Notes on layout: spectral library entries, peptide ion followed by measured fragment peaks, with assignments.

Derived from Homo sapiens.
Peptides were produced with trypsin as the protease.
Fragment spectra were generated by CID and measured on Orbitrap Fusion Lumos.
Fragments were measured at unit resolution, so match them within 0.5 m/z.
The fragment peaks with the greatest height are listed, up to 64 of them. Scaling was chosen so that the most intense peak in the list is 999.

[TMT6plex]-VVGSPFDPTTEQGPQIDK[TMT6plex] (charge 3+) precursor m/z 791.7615
[942.65,999]
[773.48,708]
[491.38,699] (y2)
[886.67,526] (y6)
[931.60,400] (b7)
[829.61,394] (y5)
[932.62,348]
[722.28,335] (y11(2+))
[415.50,334] (y5(2+))
[672.07,311]
[780.23,289]
[376.32,281] (y1)
[887.62,277] (y6 isotope)
[444.03,234] (y6(2+))
[830.58,211] (y5 isotope)
[1545.83,196]
[607.24,189]
[598.15,184]
[572.42,184] (b4)
[772.86,181] (b13(2+))
[1488.90,179]
[604.46,172] (y3)
[492.40,166] (y2 isotope)
[671.42,159] (b11-H2O(2+))
[1014.69,151] (y7)
[942.00,147] (b16(2+))
[508.00,136] (y7(2+))
[844.48,119]
[1544.85,115] (b13)
[816.59,100] (b6)
[1360.75,99]
[885.77,98] (b15(2+))
[623.08,98] (y9(2+))
[945.20,97] (y15(2+))
[930.65,96]
[1015.65,95] (y7 isotope)
[872.23,93]
[713.26,90]
[1487.81,86] (b12)
[774.40,85]
[933.81,85]
[770.58,85] (y12-H2O(2+))
[820.81,83]
[763.74,82]
[1359.82,80] (b11)
[1130.69,77]
[999.97,77]
[1129.72,75] (b9)
[605.39,73] (y3 isotope)
[557.30,71]
[817.57,69]
[733.51,67]
[744.80,65]
[776.94,61]
[1231.71,60]
[499.04,60]
[573.29,60] (b4 isotope)
[638.63,59]
[764.48,58]
[946.00,58]
[775.48,56]
[997.62,56] (y7-NH3)
[739.59,55]
[639.38,55]
Estimated probability: 99%